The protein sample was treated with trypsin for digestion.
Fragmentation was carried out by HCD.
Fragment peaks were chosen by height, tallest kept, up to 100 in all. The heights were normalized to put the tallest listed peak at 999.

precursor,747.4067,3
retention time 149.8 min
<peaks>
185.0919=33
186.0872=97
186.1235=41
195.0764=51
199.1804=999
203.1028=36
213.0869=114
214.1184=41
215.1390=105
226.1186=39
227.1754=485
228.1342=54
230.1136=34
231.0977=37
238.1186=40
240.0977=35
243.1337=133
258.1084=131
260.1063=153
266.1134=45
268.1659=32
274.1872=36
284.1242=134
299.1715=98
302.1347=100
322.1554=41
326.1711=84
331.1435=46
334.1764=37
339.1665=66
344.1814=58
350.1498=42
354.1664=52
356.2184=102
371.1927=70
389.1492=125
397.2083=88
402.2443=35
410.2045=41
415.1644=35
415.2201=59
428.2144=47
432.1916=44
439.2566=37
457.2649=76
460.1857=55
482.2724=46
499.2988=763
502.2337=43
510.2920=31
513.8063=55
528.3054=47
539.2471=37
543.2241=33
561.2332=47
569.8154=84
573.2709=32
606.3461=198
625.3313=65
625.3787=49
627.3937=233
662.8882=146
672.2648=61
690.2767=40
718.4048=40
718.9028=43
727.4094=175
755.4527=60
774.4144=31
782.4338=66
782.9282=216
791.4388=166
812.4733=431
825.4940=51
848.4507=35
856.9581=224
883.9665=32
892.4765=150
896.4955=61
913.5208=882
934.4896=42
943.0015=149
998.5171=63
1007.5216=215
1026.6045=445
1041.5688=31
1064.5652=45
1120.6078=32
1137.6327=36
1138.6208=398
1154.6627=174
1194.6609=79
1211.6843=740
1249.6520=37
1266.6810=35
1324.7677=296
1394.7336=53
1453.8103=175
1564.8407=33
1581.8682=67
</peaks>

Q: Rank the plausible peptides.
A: {"LLETAMQELGQITGQKPQVR": 0.99}

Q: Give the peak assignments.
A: 186.09 = int GQ, 199.18 = a2, 203.10 = int ET-CO, 213.09 = int ET-H2O, 215.14 = int IT, 226.12 = int PQ, 227.18 = b2, 228.13 = int QV, 230.11 = int QE-CO, 231.10 = int ET, 240.10 = int QE-H2O, 243.13 = int LE, 258.11 = int QE, 260.11 = int MQ, 274.19 = y2, 284.12 = int ETA-H2O, 299.17 = int LGQ, 302.13 = int ETA, 326.17 = int LET-H2O, 331.14 = int AMQ, 344.18 = int LET, 356.22 = b3, 371.19 = int QEL, 389.15 = int MQE, 402.24 = y3, 415.22 = int LETA, 428.21 = int QELG, 432.19 = int TAMQ, 439.26 = b4-H2O, 457.26 = b4, 460.19 = int AMQE, 482.27 = y4-NH3, 499.30 = y4, 502.23 = int MQEL, 510.29 = b5-H2O, 513.81 = y9++, 528.31 = b5, 606.35 = y11++, 627.39 = y5, 662.89 = y12++, 718.40 = y13-H2O++, 718.90 = y13-NH3++, 727.41 = y13++, 755.45 = y6, 782.43 = y14-H2O++, 782.93 = y14-NH3++, 791.44 = y14++, 812.47 = y7, 848.45 = y15-NH3++, 856.96 = y15++, 883.97 = y16-NH3++, 892.48 = y16++, 896.50 = y8-NH3, 913.52 = y8, 934.49 = y17-NH3++, 943.00 = y17++, 998.52 = y18-H2O++, 1007.52 = y18++, 1026.60 = y9, 1120.61 = p++, 1137.63 = y10-NH3, 1154.66 = y10, 1194.66 = y11-NH3, 1211.68 = y11, 1324.77 = y12, 1453.81 = y13, 1564.84 = y14-NH3, 1581.87 = y14